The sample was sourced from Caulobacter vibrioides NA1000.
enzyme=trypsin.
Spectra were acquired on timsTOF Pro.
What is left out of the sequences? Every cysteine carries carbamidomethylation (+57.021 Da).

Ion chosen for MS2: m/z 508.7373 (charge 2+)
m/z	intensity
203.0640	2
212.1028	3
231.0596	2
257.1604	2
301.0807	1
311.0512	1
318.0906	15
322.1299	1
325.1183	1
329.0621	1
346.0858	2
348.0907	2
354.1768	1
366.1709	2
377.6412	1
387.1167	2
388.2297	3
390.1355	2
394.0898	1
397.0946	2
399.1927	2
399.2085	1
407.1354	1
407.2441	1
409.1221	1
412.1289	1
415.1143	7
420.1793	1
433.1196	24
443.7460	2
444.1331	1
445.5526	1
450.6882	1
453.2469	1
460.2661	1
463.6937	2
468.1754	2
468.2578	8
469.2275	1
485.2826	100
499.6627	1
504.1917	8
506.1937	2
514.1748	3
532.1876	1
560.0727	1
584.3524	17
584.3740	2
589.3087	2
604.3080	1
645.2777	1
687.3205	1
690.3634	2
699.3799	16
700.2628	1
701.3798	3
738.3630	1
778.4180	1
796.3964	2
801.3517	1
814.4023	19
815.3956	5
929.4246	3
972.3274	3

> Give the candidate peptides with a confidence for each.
{"SDDDVPNVR": "99%"}

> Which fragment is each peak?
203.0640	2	b(2)
212.1028	3	internal-PN
231.0596	2	internal-DD
257.1604	2	y(2)-NH3
301.0807	1	n/a
311.0512	1	n/a
318.0906	15	b(3)
322.1299	1	n/a
325.1183	1	n/a
329.0621	1	n/a
346.0858	2	internal-DDD
348.0907	2	n/a
354.1768	1	n/a
366.1709	2	n/a
377.6412	1	n/a
387.1167	2	n/a
388.2297	3	y(3)
390.1355	2	n/a
394.0898	1	n/a
397.0946	2	n/a
399.1927	2	y(7)-NH3(2+)
399.2085	1	n/a
407.1354	1	n/a
407.2441	1	n/a
409.1221	1	n/a
412.1289	1	n/a
415.1143	7	b(4)-H2O
420.1793	1	n/a
433.1196	24	b(4)
443.7460	2	n/a
444.1331	1	n/a
445.5526	1	n/a
450.6882	1	n/a
453.2469	1	n/a
460.2661	1	n/a
463.6937	2	n/a
468.1754	2	n/a
468.2578	8	y(4)-NH3
469.2275	1	n/a
485.2826	100	y(4)
499.6627	1	n/a
504.1917	8	a(5)
506.1937	2	n/a
514.1748	3	b(5)-H2O
532.1876	1	b(5)
560.0727	1	n/a
584.3524	17	y(5)
584.3740	2	n/a
589.3087	2	n/a
604.3080	1	n/a
645.2777	1	n/a
687.3205	1	n/a
690.3634	2	n/a
699.3799	16	y(6)
700.2628	1	n/a
701.3798	3	n/a
738.3630	1	n/a
778.4180	1	n/a
796.3964	2	y(7)-H2O
801.3517	1	n/a
814.4023	19	y(7)
815.3956	5	n/a
929.4246	3	y(8)
972.3274	3	n/a

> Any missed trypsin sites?
No missed sites.

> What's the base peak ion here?
Peak m/z 485.2826 -> y(4): the last 4 residues (PNVR), charge 1+.

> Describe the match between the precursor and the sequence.
The m/z should be 508.7358 in theory, so the error is +2.9 ppm.

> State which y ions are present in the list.
y3, y4, y5, y6, y7 and y8.